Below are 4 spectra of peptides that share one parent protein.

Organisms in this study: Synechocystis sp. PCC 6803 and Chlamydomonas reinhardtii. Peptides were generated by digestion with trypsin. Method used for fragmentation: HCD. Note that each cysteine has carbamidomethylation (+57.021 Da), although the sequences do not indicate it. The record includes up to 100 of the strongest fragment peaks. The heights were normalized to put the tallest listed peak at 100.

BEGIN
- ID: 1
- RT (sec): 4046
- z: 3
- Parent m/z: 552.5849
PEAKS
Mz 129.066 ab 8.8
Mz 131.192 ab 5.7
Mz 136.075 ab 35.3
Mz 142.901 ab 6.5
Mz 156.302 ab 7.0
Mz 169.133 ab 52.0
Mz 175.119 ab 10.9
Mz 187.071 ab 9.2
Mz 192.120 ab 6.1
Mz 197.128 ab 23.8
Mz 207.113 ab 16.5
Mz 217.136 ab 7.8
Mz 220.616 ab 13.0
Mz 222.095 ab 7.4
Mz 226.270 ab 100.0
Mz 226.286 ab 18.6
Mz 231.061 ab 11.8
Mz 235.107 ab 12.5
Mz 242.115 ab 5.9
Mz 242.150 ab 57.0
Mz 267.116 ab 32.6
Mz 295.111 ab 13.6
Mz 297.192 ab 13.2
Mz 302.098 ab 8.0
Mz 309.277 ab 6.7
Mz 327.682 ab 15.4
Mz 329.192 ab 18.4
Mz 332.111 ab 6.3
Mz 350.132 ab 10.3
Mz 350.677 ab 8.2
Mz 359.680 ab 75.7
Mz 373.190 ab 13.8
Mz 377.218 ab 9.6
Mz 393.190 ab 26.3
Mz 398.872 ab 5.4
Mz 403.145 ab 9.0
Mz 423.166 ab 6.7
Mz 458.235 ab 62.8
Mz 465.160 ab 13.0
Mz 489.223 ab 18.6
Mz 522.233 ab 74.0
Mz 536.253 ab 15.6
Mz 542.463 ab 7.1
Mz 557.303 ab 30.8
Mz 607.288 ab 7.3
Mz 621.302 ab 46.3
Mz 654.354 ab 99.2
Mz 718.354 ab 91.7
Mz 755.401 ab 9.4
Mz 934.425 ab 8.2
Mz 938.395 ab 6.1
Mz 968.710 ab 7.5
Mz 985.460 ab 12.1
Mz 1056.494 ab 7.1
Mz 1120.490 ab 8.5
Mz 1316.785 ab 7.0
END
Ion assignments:
  175.119 y1 +R
  393.190 y3 +AM(ox)
  522.233 y4 +E
  621.302 y5 +V
  718.354 y6 +P
  359.680 y6(2+)
  934.425 y8 +DT
  1120.490 y10 +AD
  129.066 b2 +AG
  242.150 b3 +L
  373.190 b4 +M
  536.253 b5 +Y
  607.288 b6 +A
  938.395 b9 +DDT
  329.192 y3-CH4SO
  458.235 y4-CH4SO
  557.303 y5-CH4SO
  654.354 y6-CH4SO
  327.682 y6-CH4SO(2+)
  350.677 y6-H2O(2+)
  755.401 y7-CH4SO
  985.460 y9-CH4SO
  1056.494 y10-CH4SO
  169.133 PV-CO internal
  187.071 AD internal
  197.128 PV internal
  207.113 YA-CO internal
  231.061 DD internal
  235.107 YA internal
  267.116 MY-CO internal
  295.111 MY internal
  302.098 ADD internal
  350.132 YAD internal
  403.145 ADDT internal
  465.160 YADD internal
  136.075 immonium Y
Match: AGLMYADDTPVEAM(ox)R (0.99)

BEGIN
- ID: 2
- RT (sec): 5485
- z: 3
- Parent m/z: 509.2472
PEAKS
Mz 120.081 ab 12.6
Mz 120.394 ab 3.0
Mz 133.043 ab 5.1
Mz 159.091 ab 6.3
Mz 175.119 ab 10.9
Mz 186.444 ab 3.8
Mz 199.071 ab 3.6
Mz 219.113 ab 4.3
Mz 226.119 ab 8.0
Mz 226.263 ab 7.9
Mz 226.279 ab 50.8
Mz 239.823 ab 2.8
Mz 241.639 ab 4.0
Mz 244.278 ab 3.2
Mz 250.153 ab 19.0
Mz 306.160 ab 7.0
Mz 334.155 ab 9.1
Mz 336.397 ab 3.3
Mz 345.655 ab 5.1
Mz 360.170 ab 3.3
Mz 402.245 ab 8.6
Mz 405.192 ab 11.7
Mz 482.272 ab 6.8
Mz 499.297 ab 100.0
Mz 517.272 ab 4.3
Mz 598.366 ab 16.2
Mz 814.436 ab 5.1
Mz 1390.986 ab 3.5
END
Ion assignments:
  175.119 y1 +R
  402.245 y3 +QV
  499.297 y4 +P
  250.153 y4(2+)
  598.366 y5 +V
  814.436 y7 +SE
  334.155 b2 +WF
  405.192 b3 +A
  482.272 y4-NH3
  241.639 y4-NH3(2+)
  306.160 a2
  219.113 FA internal
  226.119 PQ internal
  120.081 immonium F
  133.043 immonium C(cam)
  159.091 immonium W
Match: WFAFCSEVPQVR (0.99)

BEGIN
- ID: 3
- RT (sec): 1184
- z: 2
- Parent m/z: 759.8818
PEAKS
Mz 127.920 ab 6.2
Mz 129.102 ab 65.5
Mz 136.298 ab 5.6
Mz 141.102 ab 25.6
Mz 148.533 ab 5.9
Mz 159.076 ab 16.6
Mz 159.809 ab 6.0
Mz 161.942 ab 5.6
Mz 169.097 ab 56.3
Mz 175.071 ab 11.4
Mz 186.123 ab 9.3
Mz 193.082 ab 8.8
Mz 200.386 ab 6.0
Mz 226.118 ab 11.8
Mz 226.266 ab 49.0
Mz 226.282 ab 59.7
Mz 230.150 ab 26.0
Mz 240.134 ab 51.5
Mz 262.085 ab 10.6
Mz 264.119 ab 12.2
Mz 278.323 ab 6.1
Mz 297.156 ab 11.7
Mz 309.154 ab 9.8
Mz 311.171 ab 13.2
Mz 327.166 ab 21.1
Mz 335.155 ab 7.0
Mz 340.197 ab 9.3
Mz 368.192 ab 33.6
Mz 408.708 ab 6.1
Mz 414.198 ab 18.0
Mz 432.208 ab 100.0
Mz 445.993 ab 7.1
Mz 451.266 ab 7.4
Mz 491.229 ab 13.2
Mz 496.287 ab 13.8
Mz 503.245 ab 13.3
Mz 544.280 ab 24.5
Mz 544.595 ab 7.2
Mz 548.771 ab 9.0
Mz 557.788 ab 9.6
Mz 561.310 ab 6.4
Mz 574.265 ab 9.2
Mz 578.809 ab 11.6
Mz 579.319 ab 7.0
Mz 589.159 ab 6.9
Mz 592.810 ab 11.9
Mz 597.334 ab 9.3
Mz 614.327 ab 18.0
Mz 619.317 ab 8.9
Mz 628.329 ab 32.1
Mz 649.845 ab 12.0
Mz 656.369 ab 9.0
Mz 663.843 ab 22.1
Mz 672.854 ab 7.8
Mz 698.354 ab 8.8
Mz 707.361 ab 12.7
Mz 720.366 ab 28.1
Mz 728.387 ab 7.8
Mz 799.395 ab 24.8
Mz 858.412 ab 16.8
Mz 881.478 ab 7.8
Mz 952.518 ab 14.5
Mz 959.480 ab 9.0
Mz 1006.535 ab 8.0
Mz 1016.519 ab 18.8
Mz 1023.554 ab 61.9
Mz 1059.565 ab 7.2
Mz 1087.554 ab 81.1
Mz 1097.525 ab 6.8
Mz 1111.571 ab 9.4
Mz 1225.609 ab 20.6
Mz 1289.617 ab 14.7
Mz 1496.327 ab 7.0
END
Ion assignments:
  193.082 y2 +SS
  264.119 y3 +A
  335.155 y4 +A
  432.208 y5 +P
  503.245 y6 +A
  799.395 y10
  1289.617 y14
  230.150 b2 +TK
  491.229 b4 +NM(ox)
  720.366 b6 +TK
  1016.519 b10
  1087.554 b11 +A
  544.280 b11(2+)
  592.810 b12(2+) +P
  628.329 b13(2+) +A
  663.843 b14(2+) +A
  707.361 b15(2+) +S
  175.071 y2-H2O
  414.198 y5-H2O
  1111.571 y13-CH4SO
  1225.609 y14-CH4SO
  327.166 b3-NH3
  574.265 b5-H2O
  656.369 b6-CH4SO
  881.478 b9-CH4SO
  952.518 b10-CH4SO
  1023.554 b11-CH4SO
  619.317 b13-H2O(2+)
  698.354 b15-H2O(2+)
  1059.565 a11
  226.118 PGA internal
  240.134 AAP internal
  297.156 PGAA internal
  311.171 AAAP internal
  368.192 PGAAA internal
Match: TKNM(ox)TKPGAAAPAASS (0.99)

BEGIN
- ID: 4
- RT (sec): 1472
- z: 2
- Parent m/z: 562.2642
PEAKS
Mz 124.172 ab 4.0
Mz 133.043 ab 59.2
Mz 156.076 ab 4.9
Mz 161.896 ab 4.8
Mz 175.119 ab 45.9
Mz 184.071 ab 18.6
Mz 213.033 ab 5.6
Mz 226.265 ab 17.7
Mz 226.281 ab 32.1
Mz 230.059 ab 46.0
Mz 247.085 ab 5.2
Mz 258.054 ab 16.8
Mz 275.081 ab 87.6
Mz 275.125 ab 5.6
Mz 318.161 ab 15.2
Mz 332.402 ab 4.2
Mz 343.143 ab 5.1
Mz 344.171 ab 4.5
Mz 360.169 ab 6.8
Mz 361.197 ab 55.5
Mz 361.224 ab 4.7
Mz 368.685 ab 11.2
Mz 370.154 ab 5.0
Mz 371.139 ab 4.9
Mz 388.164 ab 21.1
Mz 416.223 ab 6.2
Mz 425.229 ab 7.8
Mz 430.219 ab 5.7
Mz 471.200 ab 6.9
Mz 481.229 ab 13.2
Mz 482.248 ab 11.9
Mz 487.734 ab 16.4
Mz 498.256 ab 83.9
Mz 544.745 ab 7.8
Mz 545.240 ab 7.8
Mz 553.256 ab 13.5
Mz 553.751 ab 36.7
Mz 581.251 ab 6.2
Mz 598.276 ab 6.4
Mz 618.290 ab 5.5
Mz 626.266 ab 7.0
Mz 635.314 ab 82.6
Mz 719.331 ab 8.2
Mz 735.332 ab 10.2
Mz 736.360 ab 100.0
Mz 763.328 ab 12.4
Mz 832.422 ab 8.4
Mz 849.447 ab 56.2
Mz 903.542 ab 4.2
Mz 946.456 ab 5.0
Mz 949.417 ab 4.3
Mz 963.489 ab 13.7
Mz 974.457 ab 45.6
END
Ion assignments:
  175.119 y1 +R
  361.197 y2 +W
  498.256 y3 +H
  635.314 y4 +H
  318.161 y4(2+)
  736.360 y5 +T
  368.685 y5(2+)
  849.447 y6 +L
  425.229 y6(2+)
  963.489 y7 +N
  482.248 y7(2+)
  275.081 b2 +CN
  388.164 b3 +L
  626.266 b5 +TH
  763.328 b6 +H
  949.417 b7 +W
  344.171 y2-NH3
  481.229 y3-NH3
  618.290 y4-NH3
  719.331 y5-NH3
  832.422 y6-NH3
  416.223 y6-H2O(2+)
  946.456 y7-NH3
  258.054 b2-NH3
  370.154 b3-H2O
  371.139 b3-NH3
  471.200 b4-H2O
  133.043 a1
  247.085 a2
  360.169 a3
  598.276 a5
  735.332 a6
  553.256 precursor-H2O(2+)
  553.751 precursor-NH3(2+)
  275.125 HH internal
Match: CNLTHHWR (0.99)

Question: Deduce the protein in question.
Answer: glutamate--tRNA ligase (CHLRE_11g467547v5, A8JF35, Chlamydomonas reinhardtii).

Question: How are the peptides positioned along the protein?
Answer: WFAFCSEVPQVR (150-161), AGLMYADDTPVEAMR (322-336), CNLTHHWR (395-402), TKNMTKPGAAAPAASS (748-763).

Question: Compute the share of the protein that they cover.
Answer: They cover 7% of the protein, 51 of its 763 residues.